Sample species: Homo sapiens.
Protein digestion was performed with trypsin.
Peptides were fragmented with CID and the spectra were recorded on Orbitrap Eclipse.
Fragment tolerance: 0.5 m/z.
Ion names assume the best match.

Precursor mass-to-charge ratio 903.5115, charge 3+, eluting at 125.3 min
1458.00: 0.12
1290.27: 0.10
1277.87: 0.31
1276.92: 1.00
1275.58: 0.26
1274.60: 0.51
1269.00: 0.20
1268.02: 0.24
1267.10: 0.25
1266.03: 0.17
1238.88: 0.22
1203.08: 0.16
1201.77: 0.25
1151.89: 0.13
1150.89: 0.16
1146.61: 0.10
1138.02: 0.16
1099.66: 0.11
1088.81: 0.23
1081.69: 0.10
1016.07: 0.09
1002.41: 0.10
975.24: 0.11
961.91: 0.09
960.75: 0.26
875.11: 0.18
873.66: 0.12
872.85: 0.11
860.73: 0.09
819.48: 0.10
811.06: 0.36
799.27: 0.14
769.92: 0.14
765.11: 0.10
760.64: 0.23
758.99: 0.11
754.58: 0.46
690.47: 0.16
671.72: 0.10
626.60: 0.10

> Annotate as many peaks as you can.
y6 (760.64), y7 +I (873.66), y8 +S (960.75), y9 +Q (1088.81), y10 +I (1201.77), y12 +QQ (1458.00), y14++ +LK[TMTpro] (1002.41), b6++ (626.60), b8++ +QQ (754.58), b9++ +I (811.06), b10++ +Q (875.11), b12++ +SI (975.24), y8 13C (961.91)

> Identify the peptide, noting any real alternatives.
  [TMTpro]-EGSQLK[TMTpro]QQIQSIQQSIER (99%)

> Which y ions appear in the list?
y6, y7, y8, y9, y10, y12 and y14.

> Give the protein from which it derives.
NHP2-like protein 1 (SNU13, P55769), residues 108 to 125.

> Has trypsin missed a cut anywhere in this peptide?
No cut occurred after K6, so the count is 1.

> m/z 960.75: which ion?
mz=960.75; ion=y8; description=the last 8 residues (SIQQSIER), charge 1+